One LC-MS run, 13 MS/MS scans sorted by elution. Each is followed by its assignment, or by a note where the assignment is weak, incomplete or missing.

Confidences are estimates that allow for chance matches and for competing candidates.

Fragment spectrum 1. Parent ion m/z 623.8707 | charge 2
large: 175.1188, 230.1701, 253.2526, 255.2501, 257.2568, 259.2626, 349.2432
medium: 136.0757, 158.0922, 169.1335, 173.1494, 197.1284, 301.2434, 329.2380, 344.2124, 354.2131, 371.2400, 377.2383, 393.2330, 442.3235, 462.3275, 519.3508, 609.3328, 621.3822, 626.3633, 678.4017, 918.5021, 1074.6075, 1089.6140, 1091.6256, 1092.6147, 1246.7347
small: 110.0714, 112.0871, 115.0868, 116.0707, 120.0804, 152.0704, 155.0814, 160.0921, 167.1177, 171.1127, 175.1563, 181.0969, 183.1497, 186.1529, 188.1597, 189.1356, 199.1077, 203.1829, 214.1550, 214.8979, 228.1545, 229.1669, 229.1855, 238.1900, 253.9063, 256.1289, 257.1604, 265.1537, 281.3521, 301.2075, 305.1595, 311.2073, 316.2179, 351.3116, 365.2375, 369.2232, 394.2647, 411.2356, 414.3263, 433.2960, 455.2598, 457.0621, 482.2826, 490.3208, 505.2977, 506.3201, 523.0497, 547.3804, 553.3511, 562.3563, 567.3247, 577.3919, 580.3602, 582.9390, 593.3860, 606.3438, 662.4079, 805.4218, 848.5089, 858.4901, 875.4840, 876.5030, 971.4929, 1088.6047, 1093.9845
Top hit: no confident match

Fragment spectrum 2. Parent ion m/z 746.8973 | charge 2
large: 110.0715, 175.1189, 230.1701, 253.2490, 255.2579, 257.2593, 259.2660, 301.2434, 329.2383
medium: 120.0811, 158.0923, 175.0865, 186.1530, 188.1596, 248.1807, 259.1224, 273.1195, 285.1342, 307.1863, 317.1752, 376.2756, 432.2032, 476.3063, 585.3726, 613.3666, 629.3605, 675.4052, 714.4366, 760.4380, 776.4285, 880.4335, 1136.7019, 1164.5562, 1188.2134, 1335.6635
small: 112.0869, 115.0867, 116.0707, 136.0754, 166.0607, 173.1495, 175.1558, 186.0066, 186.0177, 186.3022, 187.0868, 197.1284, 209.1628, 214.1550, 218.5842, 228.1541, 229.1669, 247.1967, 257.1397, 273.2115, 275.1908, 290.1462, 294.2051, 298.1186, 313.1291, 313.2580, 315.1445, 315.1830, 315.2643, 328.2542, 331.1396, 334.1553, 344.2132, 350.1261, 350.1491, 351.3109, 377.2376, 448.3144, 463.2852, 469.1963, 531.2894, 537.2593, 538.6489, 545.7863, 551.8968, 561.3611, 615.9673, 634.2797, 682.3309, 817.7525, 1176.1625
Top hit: [+229.1629]-VFHFW[+15.9949]QIDR
Chance of being right: 70%
Identified fragments:
ion	m/z
immonium H	110.0715
immonium R-NH3	112.0869
immonium F	120.0811
y(1)-NH3	158.0923
y(1)	175.1189
cleaved tag	230.1701
y(4)-H2O(2+)	257.1397
y(2)-NH3	273.1195
y(2)	290.1462
a(1)	301.2434
b(1)	329.2383
y(6)-NH3(2+)	432.2032
a(2)	448.3144
b(2)	476.3063
y(4)	531.2894
b(6)(2+)	545.7863
a(3)	585.3726
b(3)	613.3666
internal-FHFW[+15.9949]	634.2797
b(4)	760.4380
y(6)	880.4335
y(8)	1164.5562

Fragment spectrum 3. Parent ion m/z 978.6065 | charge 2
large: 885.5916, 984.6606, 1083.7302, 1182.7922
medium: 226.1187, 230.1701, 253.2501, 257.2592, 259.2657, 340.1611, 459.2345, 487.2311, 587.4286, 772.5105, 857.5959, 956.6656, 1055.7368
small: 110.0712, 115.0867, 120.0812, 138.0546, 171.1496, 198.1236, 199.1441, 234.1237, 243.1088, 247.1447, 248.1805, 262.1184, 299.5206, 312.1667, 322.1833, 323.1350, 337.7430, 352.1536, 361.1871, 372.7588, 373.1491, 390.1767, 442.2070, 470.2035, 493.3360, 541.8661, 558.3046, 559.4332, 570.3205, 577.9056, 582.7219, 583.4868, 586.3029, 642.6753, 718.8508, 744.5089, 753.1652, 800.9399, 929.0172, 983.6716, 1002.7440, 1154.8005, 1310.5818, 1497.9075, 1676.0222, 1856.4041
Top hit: [+229.1629]-K[+229.1629]GQLVVVPQNFVVA
Chance of being right: 50%
Identified fragments:
ion	m/z
immonium F	120.0812
internal-VV-CO	171.1496
internal-PQ-CO	198.1236
internal-VV	199.1441
internal-PQ	226.1187
cleaved tag	230.1701
internal-NF-CO	234.1237
internal-QN	243.1088
internal-FV	247.1447
internal-NF	262.1184
internal-PQN	340.1611
internal-NFV	361.1871
internal-QNF	390.1767
internal-PQNF	487.2311
a(1)	559.4332
internal-PQNFV	586.3029
b(1)	587.4286
a(3)	744.5089
b(3)	772.5105
a(4)	857.5959
b(4)	885.5916
a(5)	956.6656
b(5)	984.6606
a(6)	1055.7368
b(6)	1083.7302
a(7)	1154.8005
b(7)	1182.7922

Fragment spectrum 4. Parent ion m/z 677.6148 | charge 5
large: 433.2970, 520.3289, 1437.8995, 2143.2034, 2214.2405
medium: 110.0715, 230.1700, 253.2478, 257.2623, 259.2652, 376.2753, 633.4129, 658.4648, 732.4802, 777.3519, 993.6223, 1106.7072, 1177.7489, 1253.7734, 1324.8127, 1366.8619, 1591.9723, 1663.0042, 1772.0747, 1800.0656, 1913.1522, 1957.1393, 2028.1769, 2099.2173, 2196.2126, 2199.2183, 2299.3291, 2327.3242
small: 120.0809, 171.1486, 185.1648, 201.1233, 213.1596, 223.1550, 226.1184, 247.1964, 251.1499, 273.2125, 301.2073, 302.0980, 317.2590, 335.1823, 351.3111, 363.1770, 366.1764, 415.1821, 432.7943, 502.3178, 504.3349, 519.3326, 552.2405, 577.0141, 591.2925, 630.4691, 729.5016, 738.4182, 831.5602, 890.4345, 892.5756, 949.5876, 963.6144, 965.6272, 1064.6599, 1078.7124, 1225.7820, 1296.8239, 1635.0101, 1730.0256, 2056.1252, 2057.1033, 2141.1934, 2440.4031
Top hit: [+229.1629]-AK[+229.1629]PHTIFLPQHIDADLILVVLSGK[+229.1629]A
Chance of being right: 99%
PTMs: a TMT 6/10/11-plex tag on the N-terminus, a TMT 6/10/11-plex tag on K2 and a TMT 6/10/11-plex tag on K24
Mass error: +1.9 ppm
Identified fragments:
ion	m/z
immonium H	110.0715
immonium F	120.0809
cleaved tag	230.1700
a(1)	273.2125
b(1)	301.2073
internal-DAD	302.0980
internal-PQH	363.1770
internal-HID	366.1764
internal-IDAD	415.1821
internal-SGK[+229.1629]	502.3178
y(3)	504.3349
b(11)(3+)	577.0141
a(2)	630.4691
b(2)	658.4648
b(4)	892.5756
a(5)	965.6272
b(5)	993.6223
a(6)	1078.7124
b(6)	1106.7072
a(7)	1225.7820
b(7)	1253.7734
b(8)	1366.8619
b(10)	1591.9723
b(13)	1957.1393
b(14)	2028.1769
b(15)	2143.2034

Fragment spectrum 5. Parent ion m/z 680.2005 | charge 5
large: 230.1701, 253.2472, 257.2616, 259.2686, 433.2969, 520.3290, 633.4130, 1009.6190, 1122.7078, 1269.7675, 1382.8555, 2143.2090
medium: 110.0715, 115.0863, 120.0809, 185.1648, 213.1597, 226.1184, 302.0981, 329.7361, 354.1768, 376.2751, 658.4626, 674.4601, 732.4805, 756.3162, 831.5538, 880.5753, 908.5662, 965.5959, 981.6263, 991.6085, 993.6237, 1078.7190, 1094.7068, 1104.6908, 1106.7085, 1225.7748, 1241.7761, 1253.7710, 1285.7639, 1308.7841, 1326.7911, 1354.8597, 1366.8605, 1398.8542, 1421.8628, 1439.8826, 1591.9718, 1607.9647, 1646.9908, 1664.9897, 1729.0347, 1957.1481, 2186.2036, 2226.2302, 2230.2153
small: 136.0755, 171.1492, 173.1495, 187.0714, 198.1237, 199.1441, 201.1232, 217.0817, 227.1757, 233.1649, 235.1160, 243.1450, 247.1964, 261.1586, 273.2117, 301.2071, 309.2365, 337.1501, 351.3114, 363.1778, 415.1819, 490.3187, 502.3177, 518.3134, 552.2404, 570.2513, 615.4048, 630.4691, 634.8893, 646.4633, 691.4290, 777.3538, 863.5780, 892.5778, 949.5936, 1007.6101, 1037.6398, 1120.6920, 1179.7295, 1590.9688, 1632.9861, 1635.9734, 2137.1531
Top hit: [+229.1629]-SK[+229.1629]PRTLFLPQ[+0.9840]YTDADFILVVLSGK[+229.1629]
Chance of being right: 50%
Runners-up: [+229.1629]-SK[+229.1629]PRTLFLPQYTDADFILVVLSGK[+229.1629] isolated at M+1 [40%]
The 1 Da shift has two readings: isotope or deamidation.
Identified fragments, taking the likeliest candidate:
ion	m/z
immonium F	120.0809
immonium Y	136.0755
cleaved tag	230.1701
internal-DAD	302.0981
y(1)	376.2751
y(2)	433.2969
y(3)-H2O	502.3177
y(3)	520.3290
y(4)-H2O	615.4048
y(4)	633.4130
a(2)	646.4633
b(2)	674.4601
y(5)	732.4805
y(6)	831.5538

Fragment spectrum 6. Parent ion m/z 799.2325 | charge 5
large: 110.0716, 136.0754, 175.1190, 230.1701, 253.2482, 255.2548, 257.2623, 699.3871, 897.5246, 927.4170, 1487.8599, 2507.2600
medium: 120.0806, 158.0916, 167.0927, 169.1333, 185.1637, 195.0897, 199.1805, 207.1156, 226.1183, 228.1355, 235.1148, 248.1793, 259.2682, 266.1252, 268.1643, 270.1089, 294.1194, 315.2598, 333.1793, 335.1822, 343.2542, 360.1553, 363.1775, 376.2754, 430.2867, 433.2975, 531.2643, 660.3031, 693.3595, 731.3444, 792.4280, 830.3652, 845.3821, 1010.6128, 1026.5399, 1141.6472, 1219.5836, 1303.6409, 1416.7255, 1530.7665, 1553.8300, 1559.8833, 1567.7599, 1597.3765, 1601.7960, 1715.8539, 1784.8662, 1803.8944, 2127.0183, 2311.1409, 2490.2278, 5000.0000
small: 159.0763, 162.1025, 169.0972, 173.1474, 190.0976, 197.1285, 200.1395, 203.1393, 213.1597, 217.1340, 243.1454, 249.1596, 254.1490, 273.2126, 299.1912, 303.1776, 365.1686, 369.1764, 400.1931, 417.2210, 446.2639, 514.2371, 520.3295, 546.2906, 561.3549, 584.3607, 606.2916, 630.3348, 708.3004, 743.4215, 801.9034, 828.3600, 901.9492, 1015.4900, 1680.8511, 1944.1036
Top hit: no reliable match

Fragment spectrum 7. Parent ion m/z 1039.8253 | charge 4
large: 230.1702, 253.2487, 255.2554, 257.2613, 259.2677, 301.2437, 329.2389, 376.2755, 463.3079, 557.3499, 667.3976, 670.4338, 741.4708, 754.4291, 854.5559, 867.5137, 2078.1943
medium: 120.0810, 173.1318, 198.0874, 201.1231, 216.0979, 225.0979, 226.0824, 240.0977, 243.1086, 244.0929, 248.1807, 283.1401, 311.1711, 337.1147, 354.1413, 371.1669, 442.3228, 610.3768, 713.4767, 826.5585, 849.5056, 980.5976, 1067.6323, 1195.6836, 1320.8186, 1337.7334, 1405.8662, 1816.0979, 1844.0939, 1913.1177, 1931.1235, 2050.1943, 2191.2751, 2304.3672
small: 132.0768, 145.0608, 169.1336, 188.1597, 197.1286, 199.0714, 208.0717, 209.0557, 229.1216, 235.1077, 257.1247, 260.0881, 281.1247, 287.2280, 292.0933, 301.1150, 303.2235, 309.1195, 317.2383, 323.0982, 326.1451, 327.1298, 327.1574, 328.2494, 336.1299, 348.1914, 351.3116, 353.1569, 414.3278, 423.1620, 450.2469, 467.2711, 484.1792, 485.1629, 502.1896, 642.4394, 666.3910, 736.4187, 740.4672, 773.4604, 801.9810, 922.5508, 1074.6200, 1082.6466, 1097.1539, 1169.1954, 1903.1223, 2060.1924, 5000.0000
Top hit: [+229.1629]-DDEDELRVLDLAIPVNRPGQIQNQQSILSGFSK[+229.1629] isolated at M+3
Chance of being right: 75%
Runners-up: [+229.1629]-DDEDELRVLDLAIPVN[+0.9840]RPGQIQNQQSILSGFSK[+229.1629] isolated at M+2 [5%]; [+229.1629]-DDEDELRVLDLAIPVNRPGQIQN[+0.9840]QQSILSGFSK[+229.1629] isolated at M+2 [5%]
The 1 Da shift has two readings: isotope or deamidation.
Identified fragments, taking the likeliest candidate:
ion	m/z
immonium F	120.0810
cleaved tag	230.1702
internal-PGQ	283.1401
internal-PVN	311.1711
internal-QNQ	371.1669
y(1)	376.2755
y(2)	463.3079
internal-PVNR	467.2711
y(3)	610.3768
y(4)	667.3976
y(5)-H2O	736.4187
y(5)	754.4291
y(6)-H2O	849.5056
y(6)	867.5137
y(7)	980.5976
y(8)	1067.6323
y(9)	1195.6836

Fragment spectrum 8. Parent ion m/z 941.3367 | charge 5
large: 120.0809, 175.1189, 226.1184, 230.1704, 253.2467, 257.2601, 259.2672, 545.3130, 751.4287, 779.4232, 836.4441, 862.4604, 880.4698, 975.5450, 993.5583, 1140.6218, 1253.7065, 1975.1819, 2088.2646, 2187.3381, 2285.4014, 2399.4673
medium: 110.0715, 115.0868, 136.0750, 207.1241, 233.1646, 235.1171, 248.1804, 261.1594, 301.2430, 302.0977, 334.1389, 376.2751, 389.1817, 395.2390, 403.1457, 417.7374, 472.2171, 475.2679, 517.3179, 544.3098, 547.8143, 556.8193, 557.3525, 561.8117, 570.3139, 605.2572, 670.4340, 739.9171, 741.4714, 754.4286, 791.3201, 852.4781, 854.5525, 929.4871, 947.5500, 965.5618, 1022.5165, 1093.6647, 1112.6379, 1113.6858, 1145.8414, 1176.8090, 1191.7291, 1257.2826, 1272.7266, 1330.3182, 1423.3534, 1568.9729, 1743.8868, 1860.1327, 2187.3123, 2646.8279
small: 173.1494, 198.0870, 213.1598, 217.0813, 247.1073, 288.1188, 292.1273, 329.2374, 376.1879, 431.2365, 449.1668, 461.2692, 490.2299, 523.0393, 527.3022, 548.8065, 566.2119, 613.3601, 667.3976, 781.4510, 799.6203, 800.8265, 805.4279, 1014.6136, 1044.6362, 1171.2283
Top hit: [+229.1629]-SK[+100.0160]PHTLFLPQYTDADFILVVLNGK[+229.1629]ATLTVLK[+229.1629]SNDR
Chance of being right: 40%
Identified fragments:
ion	m/z
immonium H	110.0715
immonium F	120.0809
immonium Y	136.0750
y(1)	175.1189
internal-PH-CO	207.1241
internal-LV	213.1598
internal-TD	217.0813
internal-PQ	226.1184
cleaved tag	230.1704
internal-LF-CO	233.1646
internal-PH	235.1171
internal-LF	261.1594
internal-TDA	288.1188
internal-QY	292.1273
internal-DAD	302.0977
internal-ADF	334.1389
internal-DFI	376.1879
internal-PQY	389.1817
internal-TDAD	403.1457
internal-DADF	449.1668
internal-PQYT	490.2299
a(2)	517.3179
b(2)-H2O	527.3022
b(2)	545.3130
b(7)-H2O(2+)	561.8117
internal-PQYTD	605.2572
b(10)(2+)	739.9171
a(4)	751.4287
b(4)	779.4232
a(5)	852.4781
b(5)-H2O	862.4604
b(5)	880.4698
b(13)(2+)	929.4871
a(6)	965.5618
b(6)-H2O	975.5450
b(6)	993.5583
b(15)(2+)	1022.5165
y(15)(2+)	1044.6362
a(7)	1112.6379
b(7)	1140.6218
y(18)-NH3(2+)	1191.7291
b(8)	1253.7065
y(20)(2+)	1330.3182
y(22)(2+)	1423.3534
y(14)	1975.1819
y(15)	2088.2646
y(16)	2187.3123
y(18)	2399.4673

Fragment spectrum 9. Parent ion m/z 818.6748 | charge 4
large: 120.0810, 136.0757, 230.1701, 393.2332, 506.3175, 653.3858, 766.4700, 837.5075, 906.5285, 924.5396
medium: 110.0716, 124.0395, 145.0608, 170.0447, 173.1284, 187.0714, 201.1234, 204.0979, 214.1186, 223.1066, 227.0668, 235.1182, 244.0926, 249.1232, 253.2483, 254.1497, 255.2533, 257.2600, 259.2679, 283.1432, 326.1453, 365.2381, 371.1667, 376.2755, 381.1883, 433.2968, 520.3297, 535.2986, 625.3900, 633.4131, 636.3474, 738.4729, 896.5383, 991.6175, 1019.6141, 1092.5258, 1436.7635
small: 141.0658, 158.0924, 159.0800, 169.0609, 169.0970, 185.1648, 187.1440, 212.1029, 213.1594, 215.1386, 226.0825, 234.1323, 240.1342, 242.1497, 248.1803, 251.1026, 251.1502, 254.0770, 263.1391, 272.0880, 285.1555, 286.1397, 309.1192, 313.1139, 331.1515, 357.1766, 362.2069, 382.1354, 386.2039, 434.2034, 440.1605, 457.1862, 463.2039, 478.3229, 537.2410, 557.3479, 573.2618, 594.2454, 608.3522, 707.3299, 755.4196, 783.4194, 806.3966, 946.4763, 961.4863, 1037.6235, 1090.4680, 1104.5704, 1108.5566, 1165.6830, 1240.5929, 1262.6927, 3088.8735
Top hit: [+229.1629]-YLFLASLQDSSYFTGQVLHPNGGMIVNA
Chance of being right: 90%
PTMs: a TMT 6/10/11-plex tag on the N-terminus
Mass error: +3.5 ppm
Identified fragments:
ion	m/z
immonium H	110.0716
immonium F	120.0810
immonium Y	136.0757
internal-SL-CO	173.1284
internal-VL-CO	185.1648
y(2)-NH3	187.0714
internal-SL	201.1234
y(2)	204.0979
internal-PN	212.1029
internal-VL	213.1594
internal-VN	214.1186
internal-SY-CO	223.1066
cleaved tag	230.1701
internal-HP	235.1182
internal-LQ	242.1497
internal-QD	244.0926
internal-FT	249.1232
internal-SY	251.1026
internal-LH	251.1502
y(3)-H2O	285.1555
y(3)-NH3	286.1397
internal-PNGG	326.1453
internal-LQD	357.1766
a(1)	365.2381
internal-TGQV	386.2039
b(1)	393.2332
internal-FTGQ	434.2034
internal-PNGGM	457.1862
a(2)	478.3229
b(2)	506.3175
a(3)	625.3900
b(3)	653.3858
a(4)	738.4729
b(4)	766.4700
b(5)	837.5075
a(6)	896.5383
b(6)-H2O	906.5285
b(6)	924.5396
b(7)-H2O	1019.6141
b(7)	1037.6235
b(8)	1165.6830
b(9)-H2O	1262.6927
b(11)-H2O	1436.7635

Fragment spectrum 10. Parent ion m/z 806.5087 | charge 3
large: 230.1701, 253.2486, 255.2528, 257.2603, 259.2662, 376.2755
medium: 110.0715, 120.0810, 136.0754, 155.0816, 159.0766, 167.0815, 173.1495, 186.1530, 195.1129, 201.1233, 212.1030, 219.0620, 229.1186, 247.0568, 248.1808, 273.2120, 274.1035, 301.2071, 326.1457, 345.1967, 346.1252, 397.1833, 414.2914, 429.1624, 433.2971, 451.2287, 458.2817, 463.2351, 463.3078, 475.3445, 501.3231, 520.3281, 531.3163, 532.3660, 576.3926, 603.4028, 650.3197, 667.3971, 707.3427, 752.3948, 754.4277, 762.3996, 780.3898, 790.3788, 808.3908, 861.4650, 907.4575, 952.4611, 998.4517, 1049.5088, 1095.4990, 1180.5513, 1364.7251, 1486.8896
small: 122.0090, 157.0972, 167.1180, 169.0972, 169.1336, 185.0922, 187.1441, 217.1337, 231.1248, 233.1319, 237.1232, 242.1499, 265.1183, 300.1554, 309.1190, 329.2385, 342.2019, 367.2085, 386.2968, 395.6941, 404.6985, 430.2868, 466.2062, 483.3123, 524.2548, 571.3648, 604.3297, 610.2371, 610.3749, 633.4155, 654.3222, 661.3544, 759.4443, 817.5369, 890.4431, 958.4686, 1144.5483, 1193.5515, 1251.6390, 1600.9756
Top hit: [+229.1629]-DILSTIK[+229.1629]QELLQSLK[+229.1629] isolated at M+1
Chance of being right: 55%
Identified fragments:
ion	m/z
cleaved tag	230.1701
b(1)	345.1967
y(1)	376.2755
a(2)	430.2868
b(2)	458.2817
b(3)	571.3648
y(3)	576.3926
b(5)	759.4443
y(5)	817.5369
b(9)	1486.8896

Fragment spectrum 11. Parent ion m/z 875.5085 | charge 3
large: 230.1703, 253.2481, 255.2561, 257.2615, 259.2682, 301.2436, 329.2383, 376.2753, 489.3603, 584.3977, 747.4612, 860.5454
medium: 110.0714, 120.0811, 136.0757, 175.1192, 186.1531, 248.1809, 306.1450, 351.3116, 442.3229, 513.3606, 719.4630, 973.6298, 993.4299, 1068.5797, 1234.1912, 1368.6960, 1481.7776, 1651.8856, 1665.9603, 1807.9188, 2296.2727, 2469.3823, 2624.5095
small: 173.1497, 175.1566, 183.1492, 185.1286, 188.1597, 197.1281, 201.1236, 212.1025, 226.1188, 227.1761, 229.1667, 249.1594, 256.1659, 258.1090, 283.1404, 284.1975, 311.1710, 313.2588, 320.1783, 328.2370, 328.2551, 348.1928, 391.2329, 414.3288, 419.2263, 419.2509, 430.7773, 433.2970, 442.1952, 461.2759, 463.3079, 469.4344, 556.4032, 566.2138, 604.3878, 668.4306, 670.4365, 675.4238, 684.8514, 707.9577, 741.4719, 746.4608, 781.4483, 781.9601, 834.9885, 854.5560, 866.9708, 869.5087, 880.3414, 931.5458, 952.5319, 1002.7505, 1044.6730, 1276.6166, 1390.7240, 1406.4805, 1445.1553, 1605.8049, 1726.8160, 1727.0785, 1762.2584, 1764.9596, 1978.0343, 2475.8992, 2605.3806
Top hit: no reliable match

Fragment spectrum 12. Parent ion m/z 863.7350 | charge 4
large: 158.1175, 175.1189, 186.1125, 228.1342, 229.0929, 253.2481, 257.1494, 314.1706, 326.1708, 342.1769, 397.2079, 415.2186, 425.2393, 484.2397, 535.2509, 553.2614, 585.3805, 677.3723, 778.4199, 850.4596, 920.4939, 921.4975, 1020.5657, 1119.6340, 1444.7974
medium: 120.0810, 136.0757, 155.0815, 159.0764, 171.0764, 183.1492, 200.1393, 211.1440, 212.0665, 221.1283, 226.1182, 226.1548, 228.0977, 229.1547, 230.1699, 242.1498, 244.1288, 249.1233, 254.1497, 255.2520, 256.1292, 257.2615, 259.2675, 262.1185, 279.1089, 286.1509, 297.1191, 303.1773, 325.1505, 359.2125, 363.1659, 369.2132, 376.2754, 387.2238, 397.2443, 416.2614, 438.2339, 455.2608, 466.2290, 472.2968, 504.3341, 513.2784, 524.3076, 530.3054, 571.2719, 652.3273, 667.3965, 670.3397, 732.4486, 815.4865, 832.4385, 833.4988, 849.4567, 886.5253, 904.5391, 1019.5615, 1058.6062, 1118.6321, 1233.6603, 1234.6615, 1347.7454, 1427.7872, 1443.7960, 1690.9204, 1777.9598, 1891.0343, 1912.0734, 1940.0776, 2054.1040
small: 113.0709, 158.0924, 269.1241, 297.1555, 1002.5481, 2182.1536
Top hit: [+229.1629]-ELLFTAPGVLQYLSGVILFEETLYQK[+229.1629] + a sodium ion in place of a proton (+21.982 Da) (site open)
Chance of being right: 40%
Identified fragments:
ion	m/z
immonium F	120.0810
immonium Y	136.0757
cleaved tag	230.1699
b(1)	359.2125
y(1)	376.2754
b(2)	472.2968
y(2)	504.3341
b(3)	585.3805
y(3)	667.3965
b(4)	732.4486
b(5)-H2O	815.4865
b(5)	833.4988
b(6)-H2O	886.5253
b(6)	904.5391
b(8)	1058.6062
y(12)	1690.9204
y(13)	1777.9598
y(14)	1891.0343
y(15)	2054.1040
y(16)	2182.1536

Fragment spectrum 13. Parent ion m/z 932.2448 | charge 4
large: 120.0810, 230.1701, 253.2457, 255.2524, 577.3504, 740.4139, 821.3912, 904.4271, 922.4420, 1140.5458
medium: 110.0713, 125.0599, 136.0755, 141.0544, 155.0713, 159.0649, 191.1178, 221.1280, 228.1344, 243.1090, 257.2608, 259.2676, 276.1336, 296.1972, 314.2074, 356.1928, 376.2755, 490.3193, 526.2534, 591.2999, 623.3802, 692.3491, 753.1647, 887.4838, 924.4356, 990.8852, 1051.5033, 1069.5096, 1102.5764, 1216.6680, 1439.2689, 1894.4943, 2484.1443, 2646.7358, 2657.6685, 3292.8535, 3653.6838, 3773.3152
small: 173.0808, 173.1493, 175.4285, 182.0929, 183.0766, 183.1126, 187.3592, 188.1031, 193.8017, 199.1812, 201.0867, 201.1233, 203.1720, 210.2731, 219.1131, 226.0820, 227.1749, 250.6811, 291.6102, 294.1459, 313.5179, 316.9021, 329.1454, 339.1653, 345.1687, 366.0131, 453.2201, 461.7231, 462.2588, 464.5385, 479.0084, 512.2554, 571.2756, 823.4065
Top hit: [+229.1629]-MTETETFAFQAEINQLLSLIINTFYSNK[+229.1629] isolated at M+1
Chance of being right: 70%
Runners-up: [+229.1629]-MTETETFAFQAEIN[+0.9840]QLLSLIINTFYSNK[+229.1629] [10%]
The 1 Da shift has two readings: isotope or deamidation.
Identified fragments, taking the likeliest candidate:
ion	m/z
immonium F	120.0810
immonium Y	136.0755
internal-AE-H2O	183.0766
internal-LS-H2O	183.1126
internal-FA-CO	191.1178
internal-LL-CO	199.1812
internal-AE	201.0867
internal-LS	201.1233
internal-FA	219.1131
internal-LL	227.1749
internal-IN	228.1344
cleaved tag	230.1701
internal-NQ	243.1090
internal-FQ	276.1336
internal-LLS-H2O	296.1972
internal-LLS	314.2074
internal-QAE	329.1454
internal-INQ	356.1928
y(1)	376.2755
b(2)	462.2588
y(2)	490.3193
y(3)	577.3504
b(3)	591.2999
b(4)	692.3491
y(4)	740.4139
b(5)	821.3912
y(5)	887.4838
b(6)-H2O	904.4271
b(6)	922.4420
b(7)-H2O	1051.5033
b(7)	1069.5096
y(7)	1102.5764
b(8)	1140.5458

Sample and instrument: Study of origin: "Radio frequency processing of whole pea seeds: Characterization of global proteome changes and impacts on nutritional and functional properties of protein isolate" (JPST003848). Biological source: Lathyrus oleraceus subsp. oleraceus. Protein isolate from pea seeds, TMT labelling, fractionation into 8 fractions per plex, LC-MS/MS on Q Exactive. Sample details: material: seed protein isolate. The proteins were cleaved with trypsin. Mass spectrometer used: Q Exactive.